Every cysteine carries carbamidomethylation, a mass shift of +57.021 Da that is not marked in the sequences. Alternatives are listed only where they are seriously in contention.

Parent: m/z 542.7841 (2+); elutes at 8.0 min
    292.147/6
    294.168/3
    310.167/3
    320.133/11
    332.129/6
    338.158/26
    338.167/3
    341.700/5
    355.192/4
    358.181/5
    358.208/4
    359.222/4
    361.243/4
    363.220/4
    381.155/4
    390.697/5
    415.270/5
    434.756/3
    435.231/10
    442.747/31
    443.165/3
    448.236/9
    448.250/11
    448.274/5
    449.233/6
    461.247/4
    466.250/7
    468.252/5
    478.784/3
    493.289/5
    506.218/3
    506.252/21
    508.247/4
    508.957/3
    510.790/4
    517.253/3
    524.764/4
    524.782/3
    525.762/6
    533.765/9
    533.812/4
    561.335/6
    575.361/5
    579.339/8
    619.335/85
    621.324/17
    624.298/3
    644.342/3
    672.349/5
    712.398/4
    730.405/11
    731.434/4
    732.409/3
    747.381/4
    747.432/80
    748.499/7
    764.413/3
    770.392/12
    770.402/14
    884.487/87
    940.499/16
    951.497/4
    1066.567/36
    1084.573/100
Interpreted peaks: 506.252 y_4, 619.335 y_5 +L, 310.167 y_5^2, 747.432 y_6 +K, 884.487 y_7 +H, 442.747 y_7^2, 338.158 b_3 +EAH, 466.250 b_4 +K, 579.339 b_5 +L, 358.181 y_3-NH3, 730.405 y_6-NH3, 320.133 b_3-H2O, 448.236 b_4-H2O, 1084.573 p
What it could be:
  EAHKLMAER - fairly high
Modified residues: none
Chemical formula: C45H77N15O14S
Share of listed intensity explained: 62%
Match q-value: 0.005
Residues the ladder does not order: E1-A2, M6-R9

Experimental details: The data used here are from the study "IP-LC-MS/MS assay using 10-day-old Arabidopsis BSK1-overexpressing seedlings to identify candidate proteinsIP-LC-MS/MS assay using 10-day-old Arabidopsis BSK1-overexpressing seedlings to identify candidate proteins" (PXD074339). Sample: Arabidopsis thaliana. Recorded for this sample: material: seedlings; time: 10 days; extract: anti-GFP immunoprecipitation. The protease here was trypsin. The fragmentation method was CID, and the measurements were made on timsTOF Pro.